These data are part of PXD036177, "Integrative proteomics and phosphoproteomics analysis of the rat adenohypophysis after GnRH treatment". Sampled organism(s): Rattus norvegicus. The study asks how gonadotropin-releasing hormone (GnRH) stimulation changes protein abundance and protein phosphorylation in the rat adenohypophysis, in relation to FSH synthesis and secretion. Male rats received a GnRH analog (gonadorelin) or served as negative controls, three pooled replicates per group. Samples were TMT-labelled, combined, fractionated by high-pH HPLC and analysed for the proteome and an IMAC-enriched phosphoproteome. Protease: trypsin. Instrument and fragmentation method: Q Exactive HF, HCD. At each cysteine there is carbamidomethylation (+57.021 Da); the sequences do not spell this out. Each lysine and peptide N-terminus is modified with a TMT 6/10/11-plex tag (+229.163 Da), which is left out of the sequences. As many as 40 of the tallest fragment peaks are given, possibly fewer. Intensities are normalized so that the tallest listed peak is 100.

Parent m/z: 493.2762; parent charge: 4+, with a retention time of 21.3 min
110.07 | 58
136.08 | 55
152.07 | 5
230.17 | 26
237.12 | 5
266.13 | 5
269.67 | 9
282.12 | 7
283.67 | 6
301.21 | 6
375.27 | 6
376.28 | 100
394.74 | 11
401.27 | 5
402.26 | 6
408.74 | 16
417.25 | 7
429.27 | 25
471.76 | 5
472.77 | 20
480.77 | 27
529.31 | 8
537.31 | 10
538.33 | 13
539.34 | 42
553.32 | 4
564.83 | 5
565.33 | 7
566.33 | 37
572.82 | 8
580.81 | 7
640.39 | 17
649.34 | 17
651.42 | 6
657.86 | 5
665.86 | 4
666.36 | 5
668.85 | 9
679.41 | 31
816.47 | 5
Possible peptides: no confident match
Measured neutral mass: 1969.076 Da